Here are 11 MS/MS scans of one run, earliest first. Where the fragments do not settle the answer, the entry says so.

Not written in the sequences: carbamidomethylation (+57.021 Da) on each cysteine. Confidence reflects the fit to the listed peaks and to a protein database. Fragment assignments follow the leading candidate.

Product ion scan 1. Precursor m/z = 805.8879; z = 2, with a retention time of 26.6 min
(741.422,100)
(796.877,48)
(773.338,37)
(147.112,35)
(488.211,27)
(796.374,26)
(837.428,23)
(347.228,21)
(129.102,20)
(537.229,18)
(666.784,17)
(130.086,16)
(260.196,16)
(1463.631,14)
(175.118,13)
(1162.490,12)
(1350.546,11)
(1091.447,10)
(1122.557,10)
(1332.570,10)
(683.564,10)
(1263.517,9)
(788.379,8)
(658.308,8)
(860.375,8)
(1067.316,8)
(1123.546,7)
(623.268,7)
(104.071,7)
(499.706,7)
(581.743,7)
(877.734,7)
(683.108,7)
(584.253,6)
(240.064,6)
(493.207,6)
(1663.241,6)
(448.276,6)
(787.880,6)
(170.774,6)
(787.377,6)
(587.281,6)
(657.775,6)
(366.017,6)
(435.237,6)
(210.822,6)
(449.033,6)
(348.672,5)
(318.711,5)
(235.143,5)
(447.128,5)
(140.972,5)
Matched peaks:
147.112 y1 +K
260.196 y2 +L
347.228 y3 +S
448.276 y4 +T
837.428 y9
1122.557 y12 +VAD
488.211 b4
587.281 b5 +V
658.308 b6 +A
773.338 b7 +D
860.375 b8 +S
1091.447 b11 +SSG
1162.490 b12 +A
581.743 b12^2+
129.102 y1-H2O
130.086 y1-NH3
537.229 b11-H2O^2+
623.268 b13-H2O^2+
1332.570 b14-H2O
666.784 b14-H2O^2+
796.374 precursor-H2O^2+
796.877 precursor-NH3^2+
First choice: RESDVADSSSGATSLK via the M+1 peak [very high, 99%]
Explained intensity: 56%
Bonds covered: 10 of 15
Measured neutral mass: 1609.761 Da (M+1 peak)
Residues the ladder does not order: R1-D4, S9-G11

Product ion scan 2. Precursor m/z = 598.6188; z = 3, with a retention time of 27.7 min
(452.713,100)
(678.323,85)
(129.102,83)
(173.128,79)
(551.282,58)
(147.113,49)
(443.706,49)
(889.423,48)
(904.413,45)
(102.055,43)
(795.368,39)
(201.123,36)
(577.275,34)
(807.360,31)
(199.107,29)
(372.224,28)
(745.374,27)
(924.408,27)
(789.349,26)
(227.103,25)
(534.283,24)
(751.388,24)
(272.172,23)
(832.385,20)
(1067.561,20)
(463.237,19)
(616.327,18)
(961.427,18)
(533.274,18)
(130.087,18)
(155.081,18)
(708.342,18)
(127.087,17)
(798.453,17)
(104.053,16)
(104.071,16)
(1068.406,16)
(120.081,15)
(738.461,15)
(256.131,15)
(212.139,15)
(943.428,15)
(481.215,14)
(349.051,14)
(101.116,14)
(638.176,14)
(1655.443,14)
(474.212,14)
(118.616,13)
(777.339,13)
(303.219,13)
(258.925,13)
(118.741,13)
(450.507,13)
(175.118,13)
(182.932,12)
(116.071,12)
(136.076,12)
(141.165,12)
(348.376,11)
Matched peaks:
147.113 y1 +K
463.237 y5
577.275 y6 +N
678.323 y7 +T
807.360 y8 +E
904.413 y9 +P
452.713 y9^2+
961.427 y10 +G
481.215 y10^2+
616.327 b6
745.374 b7 +E
889.423 b9 +SG
129.102 y1-H2O
130.087 y1-NH3
789.349 y8-H2O
443.706 y9-H2O^2+
943.428 y10-H2O
102.055 E immonium
104.053 M immonium
First choice: KLGESTESGPETNGGAMK via the M+1 peak [very high, 99%]
Explained intensity: 47%
Bonds covered: 9 of 17
Measured neutral mass: 1792.835 Da (M+1 peak)
Residues the ladder does not order: K1-T6, G14-M17

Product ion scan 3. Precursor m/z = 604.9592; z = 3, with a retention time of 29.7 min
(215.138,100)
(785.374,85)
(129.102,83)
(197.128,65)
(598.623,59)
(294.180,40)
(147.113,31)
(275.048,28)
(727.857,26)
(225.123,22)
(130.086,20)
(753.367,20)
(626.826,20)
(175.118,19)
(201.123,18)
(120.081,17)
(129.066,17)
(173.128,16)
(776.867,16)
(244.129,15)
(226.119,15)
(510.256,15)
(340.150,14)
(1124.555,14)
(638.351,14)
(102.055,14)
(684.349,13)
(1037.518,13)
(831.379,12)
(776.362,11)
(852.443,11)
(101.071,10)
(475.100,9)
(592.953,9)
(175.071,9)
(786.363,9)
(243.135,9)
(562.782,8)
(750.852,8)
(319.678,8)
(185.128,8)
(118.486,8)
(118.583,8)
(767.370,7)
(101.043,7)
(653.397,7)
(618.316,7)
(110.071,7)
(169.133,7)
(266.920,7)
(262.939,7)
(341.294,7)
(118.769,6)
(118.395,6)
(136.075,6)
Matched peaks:
147.113 y1 +K
294.180 y2 +F
510.256 y4 +SE
638.351 y5 +K
319.678 y5^2+
753.367 y6 +D
852.443 y7 +V
1037.518 y9 +GQ
1124.555 y10 +S
562.782 y10^2+
626.826 y11^2+ +K
684.349 y12^2+ +D
727.857 y13^2+ +S
785.374 y14^2+ +D
243.135 b2 +EI
129.102 y1-H2O
130.086 y1-NH3
618.316 y11-NH3^2+
776.362 y14-H2O^2+
776.867 y14-NH3^2+
225.123 b2-H2O
340.150 b3-H2O
750.852 b14-H2O^2+
102.055 a1
215.138 a2
598.623 precursor-H2O^3+
244.129 int DK
101.071 Q immonium
120.081 F immonium
First choice: EIDSDKSGQVDKSEFK via the M+1 peak [very high, 99%]
Explained intensity: 69%
Bonds covered: 12 of 15
Measured neutral mass: 1811.856 Da (M+1 peak)
Residues the ladder does not order: E1-I2, G8-Q9, S13-E14

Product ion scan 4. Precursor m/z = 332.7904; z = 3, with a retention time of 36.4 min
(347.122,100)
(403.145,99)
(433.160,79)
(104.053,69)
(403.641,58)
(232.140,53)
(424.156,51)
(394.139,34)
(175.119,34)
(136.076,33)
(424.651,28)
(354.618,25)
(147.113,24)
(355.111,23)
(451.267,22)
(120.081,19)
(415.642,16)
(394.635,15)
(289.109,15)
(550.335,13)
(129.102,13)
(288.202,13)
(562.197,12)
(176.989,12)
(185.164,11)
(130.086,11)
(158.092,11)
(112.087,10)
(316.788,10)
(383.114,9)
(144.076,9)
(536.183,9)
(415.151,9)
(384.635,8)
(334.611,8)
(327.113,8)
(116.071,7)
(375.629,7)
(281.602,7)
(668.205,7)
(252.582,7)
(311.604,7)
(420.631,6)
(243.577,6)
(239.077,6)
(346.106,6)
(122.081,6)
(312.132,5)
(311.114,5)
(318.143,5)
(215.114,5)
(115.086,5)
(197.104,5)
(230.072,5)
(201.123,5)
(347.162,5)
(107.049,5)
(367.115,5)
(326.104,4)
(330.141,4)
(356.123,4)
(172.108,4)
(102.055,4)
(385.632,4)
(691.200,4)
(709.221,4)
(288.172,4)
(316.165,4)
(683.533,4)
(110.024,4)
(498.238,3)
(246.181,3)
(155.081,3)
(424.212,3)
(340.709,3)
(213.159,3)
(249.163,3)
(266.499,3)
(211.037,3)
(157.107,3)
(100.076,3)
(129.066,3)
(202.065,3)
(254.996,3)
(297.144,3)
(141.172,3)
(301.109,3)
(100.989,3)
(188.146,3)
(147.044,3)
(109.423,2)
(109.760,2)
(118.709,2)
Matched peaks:
175.119 y1 +R
232.140 y2 +G
356.123 y5^2+ +YYD[Cation:Ca]
384.635 y6^2+ +G
433.160 y7^2+ +P
289.109 y7^3+
157.107 y1-H2O
158.092 y1-NH3
215.114 y2-NH3
347.122 y5-H2O^2+
375.629 y6-H2O^2+
424.156 y7-H2O^2+
424.651 y7-NH3^2+
327.113 precursor-NH3^3+
155.081 int PG
318.143 int PGY
691.200 int PGYYD[Cation:Ca]G
104.053 M immonium
112.087 R-NH3 immonium
136.076 Y immonium
First choice: MPGYYDGR with a calcium ion in place of two protons (+37.947 Da) (unlocalised) [high, 90%]
Measured neutral mass: 995.349 Da

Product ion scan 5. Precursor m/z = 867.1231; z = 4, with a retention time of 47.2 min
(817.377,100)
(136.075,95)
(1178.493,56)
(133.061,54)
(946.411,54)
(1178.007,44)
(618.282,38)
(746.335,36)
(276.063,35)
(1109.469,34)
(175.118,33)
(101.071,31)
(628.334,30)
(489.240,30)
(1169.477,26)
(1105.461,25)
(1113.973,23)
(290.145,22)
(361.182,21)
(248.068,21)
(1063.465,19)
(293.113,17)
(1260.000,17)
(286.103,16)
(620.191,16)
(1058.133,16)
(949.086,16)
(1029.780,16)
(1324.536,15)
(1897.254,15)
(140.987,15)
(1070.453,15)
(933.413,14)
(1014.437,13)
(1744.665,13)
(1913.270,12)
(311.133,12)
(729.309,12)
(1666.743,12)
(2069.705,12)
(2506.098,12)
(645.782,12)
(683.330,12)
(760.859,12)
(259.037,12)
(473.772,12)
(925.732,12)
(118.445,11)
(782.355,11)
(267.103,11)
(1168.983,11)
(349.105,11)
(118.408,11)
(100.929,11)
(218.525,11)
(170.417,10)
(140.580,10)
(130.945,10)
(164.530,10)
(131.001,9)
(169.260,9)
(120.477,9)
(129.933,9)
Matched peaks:
175.118 y1 +R
290.145 y2 +D
361.182 y3 +A
489.240 y4 +Q
618.282 y5 +E
746.335 y6 +Q
817.377 y7 +A
946.411 y8 +E
1109.469 y9 +Y
949.086 y26^3+
276.063 b2 +DC
620.191 b5 +TNE
1070.453 b20^2+
1113.973 b21^2+ +S
1178.493 b22^2+ +Q[Deamidated]
1260.000 b23^2+ +Y
1324.536 b24^2+ +E
729.309 y6-NH3
1105.461 b21-NH3^2+
1169.477 b22-H2O^2+
248.068 a2
293.113 int Q[Deamidated]Y
101.071 Q immonium
136.075 Y immonium
First choice: DCTNEALAENHAARPSGTEDSQ[Deamidated]YEAQEQADR via the M+1 peak [low, 55%]; DCTNEALAENHAARPSGTEDSQYEAQEQADR via the M+2 peak [very low, 30%]
Measured neutral mass: 3464.463 Da (M+1 peak)

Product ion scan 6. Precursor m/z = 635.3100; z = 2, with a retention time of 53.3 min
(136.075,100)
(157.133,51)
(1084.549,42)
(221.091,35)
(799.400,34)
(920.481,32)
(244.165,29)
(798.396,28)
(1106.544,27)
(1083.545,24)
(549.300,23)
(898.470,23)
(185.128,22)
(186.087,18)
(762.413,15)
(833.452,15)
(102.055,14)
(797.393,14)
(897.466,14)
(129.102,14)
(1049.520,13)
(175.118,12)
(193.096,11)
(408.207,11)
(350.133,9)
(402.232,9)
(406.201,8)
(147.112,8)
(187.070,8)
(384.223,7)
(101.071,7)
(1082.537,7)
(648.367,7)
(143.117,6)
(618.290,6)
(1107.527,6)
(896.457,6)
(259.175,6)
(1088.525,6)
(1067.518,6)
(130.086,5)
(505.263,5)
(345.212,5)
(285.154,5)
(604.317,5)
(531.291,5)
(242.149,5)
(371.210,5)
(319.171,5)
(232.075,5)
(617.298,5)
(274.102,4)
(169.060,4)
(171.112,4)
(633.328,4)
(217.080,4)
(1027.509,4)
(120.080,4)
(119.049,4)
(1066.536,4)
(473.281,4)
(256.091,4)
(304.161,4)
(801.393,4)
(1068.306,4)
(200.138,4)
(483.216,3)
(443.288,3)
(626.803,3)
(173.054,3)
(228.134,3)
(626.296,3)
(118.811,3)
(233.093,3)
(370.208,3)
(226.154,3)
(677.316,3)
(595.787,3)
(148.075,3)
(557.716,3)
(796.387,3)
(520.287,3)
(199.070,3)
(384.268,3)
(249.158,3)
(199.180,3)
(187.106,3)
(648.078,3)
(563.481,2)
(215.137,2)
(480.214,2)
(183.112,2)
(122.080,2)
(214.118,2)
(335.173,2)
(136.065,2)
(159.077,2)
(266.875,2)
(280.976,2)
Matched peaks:
147.112 y1 +K
244.165 y2 +P
345.212 y3 +T
402.232 y4 +G
549.300 y5 +F
648.367 y6 +V
762.413 y7 +N
833.452 y8 +A
920.481 y9 +S
1049.520 y10 +E
1106.544 y11 +G
221.091 b2 +YG
350.133 b3 +E
129.102 y1-H2O
130.086 y1-NH3
226.154 y2-H2O
384.223 y4-H2O
531.291 y5-H2O
1088.525 y11-H2O
193.096 a2
626.296 precursor-H2O^2+
256.091 int GES-H2O
274.102 int GES
285.154 int ANV
102.055 E immonium
120.080 F immonium
136.075 Y immonium
626.803 precursor-H2O^2+ isotope
First choice: YGESANVFGTPK [very high, 99%]
Explained intensity: 44%
Bonds covered: 11 of 11
Measured neutral mass: 1268.605 Da
Peptide ends: one end was not made by the enzyme
Residues the ladder does not order: none

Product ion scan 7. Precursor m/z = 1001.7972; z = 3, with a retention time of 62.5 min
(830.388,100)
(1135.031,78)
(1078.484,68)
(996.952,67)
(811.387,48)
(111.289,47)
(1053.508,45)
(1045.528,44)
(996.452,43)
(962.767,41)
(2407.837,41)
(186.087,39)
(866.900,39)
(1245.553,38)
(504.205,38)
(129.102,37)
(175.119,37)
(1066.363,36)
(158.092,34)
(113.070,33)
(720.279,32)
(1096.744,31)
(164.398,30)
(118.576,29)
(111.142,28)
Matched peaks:
175.119 y1 +R
830.388 y7
1045.528 y9 +SK
811.387 y14^2+
996.952 y17^2+ +QDQ
1078.484 y18^2+ +Y
1135.031 y19^2+ +L
186.087 b2 +NA
866.900 y15-NH3^2+
158.092 a2
First choice: NANTNGYLYQDQN[Deamidated]YGLQSKPATQEER [low, 55%]; NANTNGYLYQDQNYGLQ[Deamidated]SKPATQEER [very low, 20%]; NANTNGYLYQ[Deamidated]DQNYGLQSKPATQEER [very low, 5%]; NANTNGYLYQDQ[Deamidated]NYGLQSKPATQEER [very low, 5%]
Measured neutral mass: 3002.370 Da

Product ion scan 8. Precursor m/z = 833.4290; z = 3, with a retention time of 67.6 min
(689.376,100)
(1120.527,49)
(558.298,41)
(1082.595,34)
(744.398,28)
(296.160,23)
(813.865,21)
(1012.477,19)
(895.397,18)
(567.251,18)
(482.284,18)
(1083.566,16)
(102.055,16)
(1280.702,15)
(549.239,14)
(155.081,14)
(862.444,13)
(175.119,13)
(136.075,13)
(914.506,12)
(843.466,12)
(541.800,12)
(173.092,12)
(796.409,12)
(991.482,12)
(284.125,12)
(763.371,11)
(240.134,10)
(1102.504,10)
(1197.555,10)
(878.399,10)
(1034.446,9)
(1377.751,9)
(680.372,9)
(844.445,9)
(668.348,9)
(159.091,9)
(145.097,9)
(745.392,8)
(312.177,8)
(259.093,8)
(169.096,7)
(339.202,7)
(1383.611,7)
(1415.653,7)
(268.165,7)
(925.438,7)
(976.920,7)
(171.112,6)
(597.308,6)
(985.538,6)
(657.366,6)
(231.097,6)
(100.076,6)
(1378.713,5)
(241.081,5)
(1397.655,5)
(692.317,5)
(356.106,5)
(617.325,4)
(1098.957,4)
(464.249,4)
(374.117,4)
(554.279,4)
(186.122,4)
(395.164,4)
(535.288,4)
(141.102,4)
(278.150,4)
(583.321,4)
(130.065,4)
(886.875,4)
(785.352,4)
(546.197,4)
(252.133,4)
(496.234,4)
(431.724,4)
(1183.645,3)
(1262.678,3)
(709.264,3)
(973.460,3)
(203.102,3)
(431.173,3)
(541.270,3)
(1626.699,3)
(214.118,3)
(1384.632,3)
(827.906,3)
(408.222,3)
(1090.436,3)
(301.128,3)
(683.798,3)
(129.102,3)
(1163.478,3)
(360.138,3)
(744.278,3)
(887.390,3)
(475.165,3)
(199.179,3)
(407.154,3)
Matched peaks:
175.119 y1 +R
558.298 y5
657.366 y6 +V
744.398 y7 +S
843.466 y8 +V
914.506 y9 +A
985.538 y10 +A
1082.595 y11 +P
541.800 y11^2+
1183.645 y12 +T
1280.702 y13 +P
1377.751 y14 +P
689.376 y14^2+
395.164 b4
567.251 b6 +TA
763.371 b8 +PV
862.444 b9 +V
431.724 b9^2+
991.482 b10 +E
1120.527 b11 +E
827.906 b17^2+
541.270 y5-NH3
583.321 y12-H2O^2+
1262.678 y13-H2O
680.372 y14-H2O^2+
549.239 b6-H2O
1102.504 b11-H2O
1397.655 b14-H2O
102.055 a1
141.102 int AP-CO
145.097 int TA-CO
155.081 int TA-H2O
169.096 int AP
171.112 int AV
173.092 int TA
231.097 int EE-CO
240.134 int PAA
241.081 int EE-H2O
259.093 int EE
268.165 int APV
278.150 int PPT-H2O
296.160 int PPT
339.202 int PAAV
464.249 int PPTPA
535.288 int PPTPAA
554.279 int PVVEE
First choice: EGAHTAPVVEEPPTPAAVSVPAQSR via the M+1 peak [very high, 99%]
Explained intensity: 63%
Bonds covered: 16 of 24
Measured neutral mass: 2497.265 Da (M+1 peak)
Residues the ladder does not order: E1-H4, T5-A6, P7-V8, P21-S24

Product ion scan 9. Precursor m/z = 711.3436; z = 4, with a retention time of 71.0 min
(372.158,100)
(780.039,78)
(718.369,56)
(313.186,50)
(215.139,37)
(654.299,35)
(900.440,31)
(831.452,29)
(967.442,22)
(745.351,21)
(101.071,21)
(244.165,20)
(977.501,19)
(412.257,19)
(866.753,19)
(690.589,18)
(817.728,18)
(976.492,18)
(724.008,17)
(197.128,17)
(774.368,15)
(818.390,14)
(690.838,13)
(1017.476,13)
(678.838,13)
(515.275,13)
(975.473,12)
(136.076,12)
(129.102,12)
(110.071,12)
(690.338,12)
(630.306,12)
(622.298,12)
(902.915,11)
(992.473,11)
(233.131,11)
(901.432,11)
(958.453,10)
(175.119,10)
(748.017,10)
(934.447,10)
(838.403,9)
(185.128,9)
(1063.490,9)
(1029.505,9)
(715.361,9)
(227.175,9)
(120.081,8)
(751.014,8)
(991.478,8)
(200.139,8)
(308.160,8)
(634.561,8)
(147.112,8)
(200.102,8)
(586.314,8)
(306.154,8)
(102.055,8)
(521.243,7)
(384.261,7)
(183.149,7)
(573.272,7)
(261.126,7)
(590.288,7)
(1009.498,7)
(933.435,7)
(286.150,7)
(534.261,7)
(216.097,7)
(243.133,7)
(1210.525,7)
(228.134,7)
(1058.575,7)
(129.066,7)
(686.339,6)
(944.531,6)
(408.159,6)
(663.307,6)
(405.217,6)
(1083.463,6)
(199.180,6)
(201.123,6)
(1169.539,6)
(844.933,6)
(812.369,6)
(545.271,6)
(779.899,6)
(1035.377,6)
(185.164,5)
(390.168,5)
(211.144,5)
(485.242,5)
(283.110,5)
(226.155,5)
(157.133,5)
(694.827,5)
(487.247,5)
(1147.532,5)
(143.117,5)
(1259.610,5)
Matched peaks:
147.112 y1 +K
244.165 y2 +P
515.275 y5 +PSS
586.314 y6 +A
715.361 y7 +E
1029.505 y10 +ADK
1259.610 y12 +TE
630.306 y12^2+
694.827 y13^2+ +E
745.351 y14^2+ +T
838.403 y16^2+ +SV
902.915 y17^2+ +E
967.442 y18^2+ +E
724.008 y20^3+ +HV
1169.539 y22^2+ +PA
780.039 y22^3+
817.728 y23^3+ +L
866.753 y24^3+ +M[Oxidation]
243.133 b2 +EI
390.168 b3 +M[Oxidation]
1063.490 b19^2+
129.102 y1-H2O
226.155 y2-H2O
313.186 y3-H2O
958.453 y18-H2O^2+
372.158 b3-H2O
485.242 b4-H2O
1147.532 b10-H2O
102.055 a1
215.139 a2
183.149 int LP-CO
201.123 int VT
211.144 int LP
233.131 int IM[Oxidation]-CO
261.126 int IM[Oxidation]
306.154 int PAH
534.261 int PAHVE
663.307 int PAHVEE
110.071 H immonium
First choice: EIM[Oxidation]LPAHVEESVTETEADKEAPSSPK via the M+2 peak [very high, 99%]
Explained intensity: 47%
Bonds covered: 16 of 25
Measured neutral mass: 2841.345 Da (M+2 peak)
Residues the ladder does not order: E1-I2, P5-A6, H7-V8, S11-V12, T15-E16, A17-K19, P22-S24

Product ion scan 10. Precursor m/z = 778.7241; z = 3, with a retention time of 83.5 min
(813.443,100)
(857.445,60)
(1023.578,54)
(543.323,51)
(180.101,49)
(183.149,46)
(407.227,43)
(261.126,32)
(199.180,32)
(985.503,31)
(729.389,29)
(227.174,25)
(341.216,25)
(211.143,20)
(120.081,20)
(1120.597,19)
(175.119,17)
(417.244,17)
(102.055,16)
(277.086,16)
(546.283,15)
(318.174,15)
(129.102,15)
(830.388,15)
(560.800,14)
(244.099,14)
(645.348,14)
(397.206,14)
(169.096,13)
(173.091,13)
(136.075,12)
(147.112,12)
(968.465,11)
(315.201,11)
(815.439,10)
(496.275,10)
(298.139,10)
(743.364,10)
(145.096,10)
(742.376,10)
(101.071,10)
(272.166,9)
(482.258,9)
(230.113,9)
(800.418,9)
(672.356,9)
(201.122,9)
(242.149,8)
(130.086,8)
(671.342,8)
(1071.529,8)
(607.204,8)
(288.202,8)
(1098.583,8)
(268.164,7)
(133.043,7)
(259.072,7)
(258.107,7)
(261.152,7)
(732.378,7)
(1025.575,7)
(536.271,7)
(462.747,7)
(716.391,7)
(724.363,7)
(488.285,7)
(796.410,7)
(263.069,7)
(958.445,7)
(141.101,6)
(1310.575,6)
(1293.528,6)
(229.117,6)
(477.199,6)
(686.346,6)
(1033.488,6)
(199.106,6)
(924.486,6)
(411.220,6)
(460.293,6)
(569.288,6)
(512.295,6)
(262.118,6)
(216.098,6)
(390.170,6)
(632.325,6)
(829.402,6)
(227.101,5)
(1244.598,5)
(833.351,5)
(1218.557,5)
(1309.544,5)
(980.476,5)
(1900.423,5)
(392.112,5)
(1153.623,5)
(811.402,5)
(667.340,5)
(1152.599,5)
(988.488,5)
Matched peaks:
147.112 y1 +K
261.152 y2 +N
318.174 y3 +G
417.244 y4 +V
546.283 y5 +E
645.348 y6 +V
716.391 y7 +A
813.443 y8 +P
407.227 y8^2+
1023.578 y10 +PL
512.295 y10^2+
227.174 b2 +LL
341.216 b3 +N
488.285 b4 +F
1033.488 b10
129.102 y1-H2O
130.086 y1-NH3
796.410 y8-NH3
686.346 b7-NH3
199.180 a2
216.098 int SGA
230.113 int GAT
268.164 int PAV
392.112 int DM[Oxidation]E
397.206 int PAVE
496.275 int PAVEV
102.055 E immonium
120.081 F immonium
First choice: LLNFSGATNDM[Oxidation]EPLPAVEVGNK via the M+2 peak [very high, 99%]
Explained intensity: 38%
Bonds covered: 13 of 21
Measured neutral mass: 2333.150 Da (M+2 peak)
Residues the ladder does not order: S5-D10, M11-E12, P13-L14

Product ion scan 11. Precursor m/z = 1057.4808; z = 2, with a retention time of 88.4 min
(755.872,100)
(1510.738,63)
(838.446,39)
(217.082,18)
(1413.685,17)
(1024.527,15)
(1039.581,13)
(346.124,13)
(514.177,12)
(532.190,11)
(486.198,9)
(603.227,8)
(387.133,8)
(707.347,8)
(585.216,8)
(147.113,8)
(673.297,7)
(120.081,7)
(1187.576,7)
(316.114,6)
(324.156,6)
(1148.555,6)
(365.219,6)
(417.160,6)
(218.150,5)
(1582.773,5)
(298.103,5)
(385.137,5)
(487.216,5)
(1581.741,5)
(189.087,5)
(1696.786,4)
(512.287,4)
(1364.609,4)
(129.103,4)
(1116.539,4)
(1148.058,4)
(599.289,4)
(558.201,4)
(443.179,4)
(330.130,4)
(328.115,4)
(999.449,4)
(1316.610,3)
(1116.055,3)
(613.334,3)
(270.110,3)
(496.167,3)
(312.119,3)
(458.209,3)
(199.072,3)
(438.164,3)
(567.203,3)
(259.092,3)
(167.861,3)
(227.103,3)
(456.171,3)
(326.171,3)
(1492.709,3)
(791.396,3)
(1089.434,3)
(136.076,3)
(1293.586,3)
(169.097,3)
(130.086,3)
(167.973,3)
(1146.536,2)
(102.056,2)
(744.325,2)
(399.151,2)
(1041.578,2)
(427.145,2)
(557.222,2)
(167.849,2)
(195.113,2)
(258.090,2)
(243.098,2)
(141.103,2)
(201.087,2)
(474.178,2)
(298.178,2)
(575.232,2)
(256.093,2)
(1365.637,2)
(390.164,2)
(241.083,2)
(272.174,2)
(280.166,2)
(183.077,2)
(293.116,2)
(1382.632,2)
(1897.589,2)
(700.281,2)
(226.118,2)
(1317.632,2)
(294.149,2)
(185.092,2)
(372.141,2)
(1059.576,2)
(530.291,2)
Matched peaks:
147.113 y1 +K
218.150 y2 +A
365.219 y3 +F
512.287 y4 +F
613.334 y5 +T
838.446 y7 +PQ
1024.527 y8 +W
1413.685 y11 +PEY
707.347 y11^2+
1510.738 y12 +P
755.872 y12^2+
791.396 y13^2+ +A
1696.786 y14 +D
217.082 b2 +SE
346.124 b3 +E
417.160 b4 +A
532.190 b5 +D
603.227 b6 +A
700.281 b7 +P
1089.434 b10 +PEY
129.103 y1-H2O
130.086 y1-NH3
199.072 b2-H2O
328.115 b3-H2O
399.151 b4-H2O
514.177 b5-H2O
585.216 b6-H2O
189.087 a2
575.232 a6
141.103 int AP-CO
169.097 int AP
183.077 int EA-H2O
195.113 int PP
201.087 int EA
226.118 int PQ
227.103 int PE
241.083 int EE-H2O
259.092 int EE
298.103 int EAD-H2O
312.119 int EEA-H2O
316.114 int EAD
324.156 int PPE
330.130 int EEA
390.164 int PEY
487.216 int PPEY
673.297 int PPEYW
102.056 E immonium
120.081 F immonium
136.076 Y immonium
First choice: SEEADAPPEYWPQTFFAK via the M+1 peak [very high, 99%]
Explained intensity: 73%
Bonds covered: 13 of 17
Measured neutral mass: 2112.947 Da (M+1 peak)
Residues the ladder does not order: S1-E2, P8-Y10, P12-Q13

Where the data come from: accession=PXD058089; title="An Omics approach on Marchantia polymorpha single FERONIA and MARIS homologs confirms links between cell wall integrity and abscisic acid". Source organism: Marchantia polymorpha. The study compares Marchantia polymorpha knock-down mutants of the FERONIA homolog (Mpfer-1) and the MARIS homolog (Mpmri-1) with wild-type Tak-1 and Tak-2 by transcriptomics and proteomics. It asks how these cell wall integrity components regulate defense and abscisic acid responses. Conditions of this sample: run type: fraction series; material: thallus with rhizoids; pooled conditions: Tak-1, Tak-2, Mpfer-1, Mpmri-1; extract: strong cation exchange fractionation; fraction: SCX fraction 6. The digestion used trypsin. Acquired on Q Exactive Plus with HCD.